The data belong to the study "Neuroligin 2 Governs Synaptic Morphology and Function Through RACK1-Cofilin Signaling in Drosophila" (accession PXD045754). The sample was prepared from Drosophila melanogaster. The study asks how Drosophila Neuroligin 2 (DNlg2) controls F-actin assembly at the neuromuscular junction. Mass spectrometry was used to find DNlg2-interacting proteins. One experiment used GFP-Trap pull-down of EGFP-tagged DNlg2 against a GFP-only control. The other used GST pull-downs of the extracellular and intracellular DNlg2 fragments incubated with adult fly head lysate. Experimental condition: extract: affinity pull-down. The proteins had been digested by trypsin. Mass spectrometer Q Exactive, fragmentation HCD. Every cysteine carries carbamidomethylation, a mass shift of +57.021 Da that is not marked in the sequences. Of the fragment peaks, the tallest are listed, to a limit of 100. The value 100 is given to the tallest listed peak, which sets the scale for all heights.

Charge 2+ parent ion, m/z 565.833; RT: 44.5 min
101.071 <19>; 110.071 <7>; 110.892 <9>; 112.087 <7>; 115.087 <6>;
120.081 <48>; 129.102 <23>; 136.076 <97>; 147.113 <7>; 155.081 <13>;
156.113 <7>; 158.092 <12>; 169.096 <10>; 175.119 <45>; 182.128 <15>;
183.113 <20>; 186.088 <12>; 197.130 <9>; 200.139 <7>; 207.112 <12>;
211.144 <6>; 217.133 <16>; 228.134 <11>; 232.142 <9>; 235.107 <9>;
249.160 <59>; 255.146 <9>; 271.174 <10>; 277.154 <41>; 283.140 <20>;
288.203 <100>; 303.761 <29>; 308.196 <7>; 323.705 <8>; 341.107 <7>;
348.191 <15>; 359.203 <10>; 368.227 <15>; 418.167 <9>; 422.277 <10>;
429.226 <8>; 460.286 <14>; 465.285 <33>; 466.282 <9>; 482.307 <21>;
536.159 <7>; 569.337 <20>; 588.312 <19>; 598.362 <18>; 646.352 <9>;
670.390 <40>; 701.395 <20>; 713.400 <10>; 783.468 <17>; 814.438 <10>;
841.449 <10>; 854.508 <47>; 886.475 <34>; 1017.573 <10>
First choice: IYAITSPPIR
How sure: near certain
Modifications: none
Formula: C53H87N13O14
Bond coverage: 8 of 9
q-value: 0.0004
Protein: dihydropyrimidinase (CRMP, D3YE81)
Location: 303-312
Organism: Drosophila melanogaster
Precursor neutral mass: 1129.651 Da
Order not shown by the fragments: none
Annotated peaks: 175.119 y1+ | 288.203 y2+ | 482.307 y4+ | 569.337 y5+ | 670.390 y6+ | 783.468 y7+ | 854.508 y8+ | 1017.573 y9+ | 277.154 b2+ | 348.191 b3+ | 158.092 y1-NH3+ | 271.174 y2-NH3+ | 368.227 y3-NH3+ | 465.285 y4-NH3+ | 249.160 a2+ | 207.112 YA-CO internal | 211.144 PI internal | 235.107 YA internal | 308.196 PPI internal | 112.087 Imm-R-NH3 | 136.076 Imm-Y